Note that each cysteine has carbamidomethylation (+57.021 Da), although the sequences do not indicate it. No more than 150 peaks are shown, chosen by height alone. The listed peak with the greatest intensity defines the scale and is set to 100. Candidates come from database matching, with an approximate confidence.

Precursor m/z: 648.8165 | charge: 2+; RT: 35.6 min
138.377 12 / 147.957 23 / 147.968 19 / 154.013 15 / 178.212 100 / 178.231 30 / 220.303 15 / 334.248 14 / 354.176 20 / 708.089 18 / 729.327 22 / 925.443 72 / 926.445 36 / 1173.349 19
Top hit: EK(+114.04)PVCGTTYK - 0.60
Precursor neutral mass: 1295.618 Da
Peak annotations: 925.44 [y8], 926.45 [y8 iso1], 729.33 [y6], 354.18 [b2-H2O]

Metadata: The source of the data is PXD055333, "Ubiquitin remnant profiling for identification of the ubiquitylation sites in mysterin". Species sampled: Homo sapiens. Recorded for this sample: strain: HEK293T; material: cells; genotype: mysterin RZ finger mutant (H4509A) overexpression; extract: K-ε-GG ubiquitin remnant peptide enrichment. Cleaved with trypsin. Precursors were fragmented using HCD; instrument: Orbitrap Fusion Lumos.